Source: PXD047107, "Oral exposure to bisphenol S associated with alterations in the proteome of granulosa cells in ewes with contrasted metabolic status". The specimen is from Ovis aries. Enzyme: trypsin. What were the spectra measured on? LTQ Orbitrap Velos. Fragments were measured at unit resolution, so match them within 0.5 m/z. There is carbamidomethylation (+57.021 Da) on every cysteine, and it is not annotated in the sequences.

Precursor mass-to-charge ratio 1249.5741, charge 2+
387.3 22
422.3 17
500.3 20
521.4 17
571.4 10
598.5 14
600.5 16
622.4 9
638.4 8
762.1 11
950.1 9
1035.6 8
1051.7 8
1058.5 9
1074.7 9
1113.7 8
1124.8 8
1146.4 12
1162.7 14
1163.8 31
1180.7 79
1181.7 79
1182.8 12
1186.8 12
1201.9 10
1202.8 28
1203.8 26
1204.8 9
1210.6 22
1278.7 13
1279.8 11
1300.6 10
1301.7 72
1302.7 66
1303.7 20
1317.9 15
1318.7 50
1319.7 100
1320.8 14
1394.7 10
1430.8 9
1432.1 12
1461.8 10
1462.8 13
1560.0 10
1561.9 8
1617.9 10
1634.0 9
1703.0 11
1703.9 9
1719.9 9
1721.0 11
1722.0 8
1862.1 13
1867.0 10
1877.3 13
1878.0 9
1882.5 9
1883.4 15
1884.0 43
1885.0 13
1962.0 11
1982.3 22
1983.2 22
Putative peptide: QQFLVYCEIDGSGNGWTVFQK with a sodium ion in place of a proton (+21.982 Da); the site is not settled - 0.90
Identified fragments: 387.3 [b3-NH3], 422.3 [y3], 521.4 [y4], 598.5 [b5-H2O], 622.4 [y5], 1051.7 [b8-NH3], 1162.7 [y11-H2O], 1163.8 [b9-H2O], 1180.7 [y11], 1181.7 [b9], 1182.8 [b9 13C], 1300.6 [b10-H2O or y12-NH3], 1301.7 [b10-NH3], 1302.7 [b10-NH3 13C], 1318.7 [b10], 1430.8 [y13], 1462.8 [b12], 1560.0 [y14], 1719.9 [y15], 1721.0 [y15 13C]